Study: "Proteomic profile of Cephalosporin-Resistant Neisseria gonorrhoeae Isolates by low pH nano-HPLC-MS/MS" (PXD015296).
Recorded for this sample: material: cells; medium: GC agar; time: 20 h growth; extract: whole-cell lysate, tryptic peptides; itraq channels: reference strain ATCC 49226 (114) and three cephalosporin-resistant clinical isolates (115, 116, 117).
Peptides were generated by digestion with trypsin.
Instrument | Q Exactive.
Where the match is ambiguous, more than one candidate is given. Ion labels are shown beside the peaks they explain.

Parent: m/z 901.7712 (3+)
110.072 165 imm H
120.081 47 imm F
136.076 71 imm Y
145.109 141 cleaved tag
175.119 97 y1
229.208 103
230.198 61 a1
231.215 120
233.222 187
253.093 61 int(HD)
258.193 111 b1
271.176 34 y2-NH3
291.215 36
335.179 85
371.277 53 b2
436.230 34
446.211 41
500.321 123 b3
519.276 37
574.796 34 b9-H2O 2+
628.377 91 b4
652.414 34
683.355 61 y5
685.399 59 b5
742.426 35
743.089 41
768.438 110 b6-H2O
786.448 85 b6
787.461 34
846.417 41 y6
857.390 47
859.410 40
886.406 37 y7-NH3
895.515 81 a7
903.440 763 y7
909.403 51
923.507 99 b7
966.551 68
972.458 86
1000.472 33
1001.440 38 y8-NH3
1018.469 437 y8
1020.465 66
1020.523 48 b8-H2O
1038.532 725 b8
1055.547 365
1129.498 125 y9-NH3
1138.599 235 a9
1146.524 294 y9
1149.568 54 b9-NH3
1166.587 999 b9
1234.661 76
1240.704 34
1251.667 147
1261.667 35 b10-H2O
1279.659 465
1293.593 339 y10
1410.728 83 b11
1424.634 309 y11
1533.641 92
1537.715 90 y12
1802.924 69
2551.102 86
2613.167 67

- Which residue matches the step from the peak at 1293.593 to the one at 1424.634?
  The spacing comes out at 131.041. That corresponds to methionine (M), residue mass 131.040.

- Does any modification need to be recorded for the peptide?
  Yes. What should be reported: an iTRAQ 4-plex tag on the N-terminus and deamidation on N14.

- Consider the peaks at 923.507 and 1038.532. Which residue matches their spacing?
  Gap: 115.025 | Match: aspartate (D) | Residue mass: 115.027

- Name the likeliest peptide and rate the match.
  * (+144.10)-IIEQGTHDQLMFQN(+0.98)GYYTMLR (0.99)

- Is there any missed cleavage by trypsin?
  The peptide contains none.

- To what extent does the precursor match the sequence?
  The m/z should be 901.7724 in theory, so the error is -1.4 ppm.